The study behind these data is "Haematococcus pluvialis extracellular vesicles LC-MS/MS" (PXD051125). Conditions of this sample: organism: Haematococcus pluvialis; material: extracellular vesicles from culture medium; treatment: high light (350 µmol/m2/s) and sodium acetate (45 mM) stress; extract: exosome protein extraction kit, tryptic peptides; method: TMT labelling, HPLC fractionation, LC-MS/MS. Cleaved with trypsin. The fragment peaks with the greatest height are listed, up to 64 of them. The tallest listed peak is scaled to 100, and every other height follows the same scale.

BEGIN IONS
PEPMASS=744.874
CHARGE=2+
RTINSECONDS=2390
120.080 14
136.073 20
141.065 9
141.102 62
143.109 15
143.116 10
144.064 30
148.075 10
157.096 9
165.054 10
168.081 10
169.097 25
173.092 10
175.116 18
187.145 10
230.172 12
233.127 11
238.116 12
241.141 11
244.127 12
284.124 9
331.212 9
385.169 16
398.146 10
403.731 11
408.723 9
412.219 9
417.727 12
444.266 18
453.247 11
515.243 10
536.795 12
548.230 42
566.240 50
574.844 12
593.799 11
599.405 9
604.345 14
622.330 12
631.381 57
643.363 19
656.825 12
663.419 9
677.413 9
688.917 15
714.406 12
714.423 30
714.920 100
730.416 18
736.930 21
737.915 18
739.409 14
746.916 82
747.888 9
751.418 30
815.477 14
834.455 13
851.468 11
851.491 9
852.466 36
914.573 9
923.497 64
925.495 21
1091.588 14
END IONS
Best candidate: (tmt)-SSVTFTAPADTY (70%)
Neutral mass: 1487.733 Da
Peak labels: 120.08 imm. F | 136.07 imm. Y | 284.12 int. PAD | 385.17 int. PADT | 398.15 y3 | 548.23 y5-H2O | 566.24 y5 | 604.35 b4 | 751.42 b5 | 834.46 b6-H2O | 852.47 b6 | 923.50 b7 | 1091.59 b9